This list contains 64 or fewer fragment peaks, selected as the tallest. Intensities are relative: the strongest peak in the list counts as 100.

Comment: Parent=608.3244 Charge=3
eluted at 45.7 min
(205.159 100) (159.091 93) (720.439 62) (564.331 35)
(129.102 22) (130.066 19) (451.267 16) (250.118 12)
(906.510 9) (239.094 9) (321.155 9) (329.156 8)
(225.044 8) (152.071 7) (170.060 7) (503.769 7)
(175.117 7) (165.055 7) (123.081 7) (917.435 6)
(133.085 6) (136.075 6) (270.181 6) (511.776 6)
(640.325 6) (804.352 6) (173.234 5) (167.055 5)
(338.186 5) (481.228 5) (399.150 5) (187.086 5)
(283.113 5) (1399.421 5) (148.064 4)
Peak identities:
175.12	y(1) +R
338.19	y(2) +Y
451.27	y(3) +I
720.44	y(6) +GVI
906.51	y(7) +W
804.35	b(7)
917.44	b(8) +L
321.16	y(2)-NH3
250.12	a(2)
270.18	internal-GVI
399.15	internal-PDAD
136.08	Y immonium
159.09	W immonium
Likeliest peptide: NYKPDADLWGVIIYR
Estimated confidence: good
Elemental formula: C86H127N21O23
Calculated monoisotopic mass: 1821.9414 Da
Error: +5.5 ppm
Protein: Acetate--CoA ligase [ADP-forming] I subunit beta (acdBI, E7FHP1)
Precursor neutral mass: 1821.951 Da

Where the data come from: The sample was taken from Pyrococcus furiosus. Recorded for this sample: strain: HisOnly; material: His-tag affinity eluate from cell lysate; genotype: plasmid expressing 6xHis-tag only; treatment: pulldown bait: His-tag only (control); time: 12 hours growth; medium: half-strength SME with yeast extract, peptone, pyruvate; setting: 95 °C, anaerobic. Proteins were cut into peptides with trypsin. Recorded on Q Exactive HF.